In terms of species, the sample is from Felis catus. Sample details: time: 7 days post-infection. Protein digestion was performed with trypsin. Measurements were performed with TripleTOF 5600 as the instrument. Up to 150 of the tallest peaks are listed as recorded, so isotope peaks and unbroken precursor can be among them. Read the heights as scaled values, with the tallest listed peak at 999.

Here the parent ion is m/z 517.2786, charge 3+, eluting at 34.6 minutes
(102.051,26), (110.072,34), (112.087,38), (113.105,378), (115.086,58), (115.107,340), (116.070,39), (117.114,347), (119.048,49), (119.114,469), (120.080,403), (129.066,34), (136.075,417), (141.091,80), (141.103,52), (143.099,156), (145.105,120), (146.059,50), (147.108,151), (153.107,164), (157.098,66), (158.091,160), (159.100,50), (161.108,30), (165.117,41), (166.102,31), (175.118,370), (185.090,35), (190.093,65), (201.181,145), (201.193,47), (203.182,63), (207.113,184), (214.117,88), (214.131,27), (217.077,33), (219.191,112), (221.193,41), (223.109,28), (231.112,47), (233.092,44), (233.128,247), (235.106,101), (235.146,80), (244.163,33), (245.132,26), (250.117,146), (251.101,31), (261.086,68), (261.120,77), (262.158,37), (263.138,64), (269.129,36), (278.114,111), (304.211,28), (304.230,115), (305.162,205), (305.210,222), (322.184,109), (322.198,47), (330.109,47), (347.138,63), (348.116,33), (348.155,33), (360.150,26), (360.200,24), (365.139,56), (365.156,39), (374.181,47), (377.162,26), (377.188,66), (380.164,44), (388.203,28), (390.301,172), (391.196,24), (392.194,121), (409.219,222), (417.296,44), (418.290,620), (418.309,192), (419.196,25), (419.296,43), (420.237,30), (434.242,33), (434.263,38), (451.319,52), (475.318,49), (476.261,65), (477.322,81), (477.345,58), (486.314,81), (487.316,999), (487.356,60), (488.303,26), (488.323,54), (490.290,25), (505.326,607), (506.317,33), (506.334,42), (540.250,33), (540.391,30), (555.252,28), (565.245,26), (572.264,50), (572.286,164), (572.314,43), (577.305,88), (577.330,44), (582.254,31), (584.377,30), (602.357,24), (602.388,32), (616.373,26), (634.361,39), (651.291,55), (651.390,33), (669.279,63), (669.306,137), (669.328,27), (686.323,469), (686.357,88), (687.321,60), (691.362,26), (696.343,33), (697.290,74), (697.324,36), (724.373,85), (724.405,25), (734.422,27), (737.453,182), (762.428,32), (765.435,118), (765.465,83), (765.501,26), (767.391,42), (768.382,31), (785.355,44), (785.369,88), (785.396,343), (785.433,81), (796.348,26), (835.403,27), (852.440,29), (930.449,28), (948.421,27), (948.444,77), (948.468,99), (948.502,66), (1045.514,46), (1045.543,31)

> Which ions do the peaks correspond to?
175.118 = y1, 322.184 = y2, 409.219 = y3, 572.286 = y4, 686.323 = y5, 785.396 = y6, 948.468 = y7, 1045.514 = y8, 418.290 = b1, 505.326 = b2, 602.388 = b3, 765.435 = b4, 158.091 = y1-NH3, 305.162 = y2-NH3, 392.194 = y3-NH3, 555.252 = y4-NH3, 669.306 = y5-NH3, 767.391 = y6-H2O, 930.449 = y7-H2O, 487.316 = b2-H2O, 584.377 = b3-H2O, 390.301 = a1, 157.098 = internal SP-CO, 185.090 = internal SP, 207.113 = internal SF-CO, 214.117 = internal VN, 223.109 = internal YS-CO, 233.092 = internal YS-H2O, 235.106 = internal SF, 250.117 = internal NY-CO, 251.101 = internal YS, 263.138 = internal YV, 278.114 = internal NY, 348.155 = internal SPY, 112.087 = Imm-R-NH3, 136.075 = Imm-Y, 305.210 = tag ion, 113.105 = reporter ion, 115.107 = reporter ion, 117.114 = reporter ion, 119.114 = reporter ion, 419.296 = b1 M+1, 488.323 = b2-H2O M+1, 506.334 = b2 M+1, 687.321 = y5 M+1

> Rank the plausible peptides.
[iTRAQ8plex]-LSPYVNYSFR
Chance of being right: 99%

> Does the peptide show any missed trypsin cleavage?
No missed sites.